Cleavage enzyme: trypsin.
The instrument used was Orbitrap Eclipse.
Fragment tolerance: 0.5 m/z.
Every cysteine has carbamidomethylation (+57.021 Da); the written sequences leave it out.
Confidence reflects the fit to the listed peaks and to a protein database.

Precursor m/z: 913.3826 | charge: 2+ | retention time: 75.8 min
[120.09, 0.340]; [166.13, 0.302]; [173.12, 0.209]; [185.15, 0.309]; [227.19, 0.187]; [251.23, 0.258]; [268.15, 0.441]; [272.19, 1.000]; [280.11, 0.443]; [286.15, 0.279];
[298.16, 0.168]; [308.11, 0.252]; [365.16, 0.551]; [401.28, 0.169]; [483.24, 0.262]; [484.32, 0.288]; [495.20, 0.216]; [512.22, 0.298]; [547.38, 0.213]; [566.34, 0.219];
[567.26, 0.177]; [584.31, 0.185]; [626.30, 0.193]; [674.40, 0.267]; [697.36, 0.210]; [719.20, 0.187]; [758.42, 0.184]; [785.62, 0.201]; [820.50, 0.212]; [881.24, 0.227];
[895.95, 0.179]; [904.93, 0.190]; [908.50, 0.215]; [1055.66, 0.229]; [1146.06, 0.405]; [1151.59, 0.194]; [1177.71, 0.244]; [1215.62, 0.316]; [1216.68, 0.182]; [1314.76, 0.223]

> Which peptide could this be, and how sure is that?
* CFGFVCFM[+15.9949]SPEEATK	almost certain

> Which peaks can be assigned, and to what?
365.16: b3+; 280.11: a2+; 120.09: immonium F; 1215.62: y10+; 512.22: b4+; 484.32: a4+; 674.40: y6+; 308.11: b2+; 1055.66: y9+; 1314.76: y11+; 908.50: y8+; 1216.68: y10+ isotope

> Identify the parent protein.
Polyadenylate-binding protein (TGME49_224850, S8GEW7), residues 429 to 443.

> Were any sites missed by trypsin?
None.

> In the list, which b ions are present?
b2, b3 and b4.

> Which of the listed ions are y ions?
y6, y8, y9, y10 and y11.